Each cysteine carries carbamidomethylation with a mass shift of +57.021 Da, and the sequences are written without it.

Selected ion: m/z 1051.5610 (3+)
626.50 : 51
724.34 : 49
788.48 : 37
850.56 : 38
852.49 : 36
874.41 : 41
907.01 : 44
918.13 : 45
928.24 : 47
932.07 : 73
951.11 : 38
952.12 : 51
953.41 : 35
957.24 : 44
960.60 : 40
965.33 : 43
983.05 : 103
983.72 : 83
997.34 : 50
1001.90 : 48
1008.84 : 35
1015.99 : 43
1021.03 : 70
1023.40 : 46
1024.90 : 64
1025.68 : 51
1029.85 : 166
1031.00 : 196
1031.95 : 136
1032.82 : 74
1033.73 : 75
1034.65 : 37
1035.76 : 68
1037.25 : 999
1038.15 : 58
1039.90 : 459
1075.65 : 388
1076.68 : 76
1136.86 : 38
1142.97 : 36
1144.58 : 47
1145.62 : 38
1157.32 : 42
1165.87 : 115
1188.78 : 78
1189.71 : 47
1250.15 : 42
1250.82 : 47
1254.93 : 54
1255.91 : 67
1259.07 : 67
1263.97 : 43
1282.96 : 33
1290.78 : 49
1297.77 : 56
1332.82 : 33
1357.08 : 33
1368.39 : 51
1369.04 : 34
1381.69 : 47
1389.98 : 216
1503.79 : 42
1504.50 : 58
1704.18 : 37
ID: [Carbamyl]-TLGRFQLTDIPPAPRGVPQIEVSFDIDK, doubtful, 35%; or another sequence or form, leaning, 65%
What each peak is: y15++ 850.56, b8 960.60, y18++ 983.05, y19-H2O++ or y19-NH3++ 1031.00, y19++ 1039.90, b9 1075.65, b9 13C 1076.68, b21++ 1165.87, b10 1188.78, b10 13C 1189.71, y11 1290.78, y12 or b25++ 1389.98

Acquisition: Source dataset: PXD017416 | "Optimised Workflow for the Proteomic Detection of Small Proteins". This one is from Bacillus subtilis subsp. subtilis str. 168. Conditions of this sample: strain: 168 trp+; material: cells; extract: Lys-C digest; method: LTQ Orbitrap Elite, CID. The data were collected using CID fragmentation. Low-resolution MS/MS; allow 0.5 m/z on fragment masses.